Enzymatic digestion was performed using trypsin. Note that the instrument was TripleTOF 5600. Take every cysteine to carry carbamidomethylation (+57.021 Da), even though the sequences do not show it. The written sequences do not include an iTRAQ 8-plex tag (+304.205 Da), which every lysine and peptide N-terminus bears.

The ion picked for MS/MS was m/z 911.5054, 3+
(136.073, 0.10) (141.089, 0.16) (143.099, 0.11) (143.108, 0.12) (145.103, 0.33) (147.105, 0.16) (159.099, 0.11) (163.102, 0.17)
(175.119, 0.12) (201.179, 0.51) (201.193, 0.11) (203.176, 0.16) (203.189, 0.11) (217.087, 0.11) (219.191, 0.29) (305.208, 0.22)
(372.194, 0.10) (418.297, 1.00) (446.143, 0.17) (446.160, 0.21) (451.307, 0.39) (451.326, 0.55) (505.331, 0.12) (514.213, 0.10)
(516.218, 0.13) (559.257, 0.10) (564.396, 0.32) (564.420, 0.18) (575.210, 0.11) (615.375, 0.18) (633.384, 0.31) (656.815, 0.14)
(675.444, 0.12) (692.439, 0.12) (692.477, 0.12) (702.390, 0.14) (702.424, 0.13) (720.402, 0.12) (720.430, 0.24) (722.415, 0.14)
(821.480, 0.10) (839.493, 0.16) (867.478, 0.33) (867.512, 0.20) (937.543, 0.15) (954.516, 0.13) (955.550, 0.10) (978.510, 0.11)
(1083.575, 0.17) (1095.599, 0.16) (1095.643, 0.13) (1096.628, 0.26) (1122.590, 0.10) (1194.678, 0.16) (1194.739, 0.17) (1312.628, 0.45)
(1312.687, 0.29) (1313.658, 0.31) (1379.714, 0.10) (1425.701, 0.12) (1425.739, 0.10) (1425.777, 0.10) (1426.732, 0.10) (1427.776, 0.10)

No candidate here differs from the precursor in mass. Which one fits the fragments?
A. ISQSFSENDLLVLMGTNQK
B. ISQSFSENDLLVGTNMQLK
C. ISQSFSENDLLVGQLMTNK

Choice B, ISQSFSENDLLVGTNMQLK. Matched b and y ions: 12 for A, 14 for B and 12 for C.

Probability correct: 0.99
Assigned peaks: 451.33 (y1) | 564.40 (y2) | 937.54 (y5) | 1095.60 (y7) | 1194.68 (y8) | 418.30 (b1) | 505.33 (b2) | 633.38 (b3) | 720.43 (b4) | 867.48 (b5) | 954.52 (b6) | 1083.58 (b7) | 1312.63 (b9) | 1425.70 (b10) | 675.44 (y3-NH3) | 702.42 (y10-NH3++) | 615.38 (b3-H2O) | 839.49 (a5)